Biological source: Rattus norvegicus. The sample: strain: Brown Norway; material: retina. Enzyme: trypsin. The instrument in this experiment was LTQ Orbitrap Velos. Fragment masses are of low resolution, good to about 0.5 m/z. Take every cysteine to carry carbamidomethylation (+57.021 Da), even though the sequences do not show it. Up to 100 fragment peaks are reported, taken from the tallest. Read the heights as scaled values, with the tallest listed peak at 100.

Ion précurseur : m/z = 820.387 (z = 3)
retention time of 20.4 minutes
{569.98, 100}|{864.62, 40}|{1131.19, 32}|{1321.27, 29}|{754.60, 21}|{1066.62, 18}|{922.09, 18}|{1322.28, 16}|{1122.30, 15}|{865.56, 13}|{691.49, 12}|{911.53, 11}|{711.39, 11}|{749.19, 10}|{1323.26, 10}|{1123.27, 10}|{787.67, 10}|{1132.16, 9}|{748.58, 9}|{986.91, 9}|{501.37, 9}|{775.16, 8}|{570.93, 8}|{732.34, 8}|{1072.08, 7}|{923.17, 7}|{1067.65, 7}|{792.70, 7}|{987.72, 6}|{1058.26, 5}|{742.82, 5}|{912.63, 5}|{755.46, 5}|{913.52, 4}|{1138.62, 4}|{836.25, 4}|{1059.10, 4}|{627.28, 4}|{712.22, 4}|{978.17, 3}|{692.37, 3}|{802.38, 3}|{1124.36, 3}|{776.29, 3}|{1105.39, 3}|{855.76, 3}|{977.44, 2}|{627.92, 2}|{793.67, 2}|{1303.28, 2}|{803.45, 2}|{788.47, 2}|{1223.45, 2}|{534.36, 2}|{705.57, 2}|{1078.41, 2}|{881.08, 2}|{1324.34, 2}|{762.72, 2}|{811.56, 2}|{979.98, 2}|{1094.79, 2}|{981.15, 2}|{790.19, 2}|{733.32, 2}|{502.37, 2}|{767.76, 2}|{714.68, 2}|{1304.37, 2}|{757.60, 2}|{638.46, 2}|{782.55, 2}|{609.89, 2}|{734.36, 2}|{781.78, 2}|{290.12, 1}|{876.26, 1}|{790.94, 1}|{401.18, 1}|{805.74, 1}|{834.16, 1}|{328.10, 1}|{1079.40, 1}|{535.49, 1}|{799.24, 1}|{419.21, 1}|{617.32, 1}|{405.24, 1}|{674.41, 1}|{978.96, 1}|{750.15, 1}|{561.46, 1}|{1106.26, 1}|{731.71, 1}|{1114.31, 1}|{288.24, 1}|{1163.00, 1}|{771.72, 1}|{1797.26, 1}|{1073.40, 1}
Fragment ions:
y4: 501.37
y8: 911.53
y9 2+: 534.36
y10: 1138.62
y10 2+: 569.98
y11 2+: 627.28
y12 2+: 691.49
y13 2+: 749.19
y14 2+: 792.70
y15 2+: 836.25
y16 2+: 864.62
y17 2+: 922.09
y18 2+: 986.91
y19 2+: 1066.62
y19 3+: 711.39
y20 2+: 1131.19
y20 3+: 754.60
y21 3+: 787.67
b6: 732.34
b10: 1078.41
b14 2+: 775.16
y20-H2O 2+: 1122.30
y4 isotope: 502.37
b6 isotope: 733.32
y8 isotope: 912.63
b10 isotope: 1079.40
First choice: VVECEDGSSDKDARPALETQPR [99%]
Elemental formula: C99H163N31O40S; Theoretical neutral mass: 2458.1394 Da; Explained intensity: 58%; Cleavages seen: 15 of 21; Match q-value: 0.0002; Species: Rattus norvegicus; Order not fixed by the main ion series: P15-E18, T19-R22